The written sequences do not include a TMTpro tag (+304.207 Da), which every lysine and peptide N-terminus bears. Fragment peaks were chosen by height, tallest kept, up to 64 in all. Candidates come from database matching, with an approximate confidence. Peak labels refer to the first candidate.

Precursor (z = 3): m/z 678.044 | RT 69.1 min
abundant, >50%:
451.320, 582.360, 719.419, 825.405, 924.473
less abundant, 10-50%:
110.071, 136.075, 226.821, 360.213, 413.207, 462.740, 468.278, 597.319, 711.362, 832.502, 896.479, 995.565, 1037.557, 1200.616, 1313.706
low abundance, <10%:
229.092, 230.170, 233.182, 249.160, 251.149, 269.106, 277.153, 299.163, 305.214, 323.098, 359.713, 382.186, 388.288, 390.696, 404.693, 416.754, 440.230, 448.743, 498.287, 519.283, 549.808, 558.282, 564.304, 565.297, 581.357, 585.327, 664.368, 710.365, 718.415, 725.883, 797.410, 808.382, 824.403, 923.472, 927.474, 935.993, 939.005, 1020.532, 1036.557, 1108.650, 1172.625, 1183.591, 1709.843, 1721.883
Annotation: 110.071: H immonium, 136.075: Y immonium, 229.092: int(NN), 249.160: int(LY-CO), 251.149: int(IH), 269.106: int(HM), 277.153: int(LY), 305.214: tag ion, 360.213: y3 2+, 416.754: y4 2+, 451.320: y1, 468.278: b1, 498.287: y5 2+, 582.360: y2, 597.319: b2, 711.362: b3, 719.419: y3, 725.883: b9 2+, 797.410: a4, 808.382: b4-NH3, 825.405: b4, 832.502: y4, 896.479: a5, 924.473: b5, 995.565: y5, 1020.532: b6-NH3, 1037.557: b6, 1108.650: y6, 1172.625: a7, 1183.591: b7-NH3, 1200.616: b7, 1313.706: b8
Putative IDs:
1) YENNVLYIHMK [99%]
Modified residues: only the fixed ones
Chemical formula: C81[13C]14H148N18[15N]4O24S
Theoretical neutral mass: 2031.1109 Da
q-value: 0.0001
From protein: NifU related protein (Bd2341, Q6MKP7)
Position in protein: 142-152
Protein's organism: Bdellovibrio bacteriovorus
Residues the ladder does not order: none

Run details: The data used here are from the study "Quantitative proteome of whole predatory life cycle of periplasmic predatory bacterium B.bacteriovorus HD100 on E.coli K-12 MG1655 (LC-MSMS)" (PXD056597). Source organism: Bdellovibrio bacteriovorus HD100. Experimental condition: strain: HD100 and K-12 MG1655; material: cell pellet; genotype: wild type; medium: Ca/HEPES buffer. Digest: trypsin. Spectra from Orbitrap Fusion Lumos.